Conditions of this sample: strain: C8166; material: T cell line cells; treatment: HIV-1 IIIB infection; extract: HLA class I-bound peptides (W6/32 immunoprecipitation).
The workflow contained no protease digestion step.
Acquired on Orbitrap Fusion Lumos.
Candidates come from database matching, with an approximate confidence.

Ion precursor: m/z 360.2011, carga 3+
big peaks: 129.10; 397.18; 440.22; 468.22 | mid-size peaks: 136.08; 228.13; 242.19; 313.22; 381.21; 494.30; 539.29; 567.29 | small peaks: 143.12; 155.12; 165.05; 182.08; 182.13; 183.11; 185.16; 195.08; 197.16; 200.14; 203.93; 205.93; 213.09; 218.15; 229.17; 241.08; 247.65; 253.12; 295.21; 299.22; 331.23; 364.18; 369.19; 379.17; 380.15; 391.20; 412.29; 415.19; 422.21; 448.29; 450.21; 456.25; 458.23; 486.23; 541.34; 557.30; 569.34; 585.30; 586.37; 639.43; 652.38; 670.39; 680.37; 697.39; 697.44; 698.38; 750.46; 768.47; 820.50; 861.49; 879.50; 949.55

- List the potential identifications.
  {"EERAVIKAY": "99%"}

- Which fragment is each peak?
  {"182.08": "y1 +Y", "253.12": "y2 +A", "381.21": "y3 +K", "494.30": "y4 +I", "247.65": "y4^2", "820.50": "y7 +RAV", "949.55": "y8 +E", "415.19": "b3 +EER", "486.23": "b4 +A", "585.30": "b5 +V", "698.38": "b6 +I", "364.18": "y3-17", "241.08": "b2-18", "397.18": "b3-18", "468.22": "b4-18", "567.29": "b5-18", "680.37": "b6-18", "879.50": "b8-18", "458.23": "a4", "557.30": "a5", "670.39": "a6", "200.14": "int(KA)", "242.19": "int(IK)", "313.22": "int(IKA)", "412.29": "int(AVIK)", "456.25": "int(ERAV)", "136.08": "imm(Y)"}

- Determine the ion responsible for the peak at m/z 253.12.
  The peak at m/z 253.12 is y2: the last 2 residues (AY), charge 1+.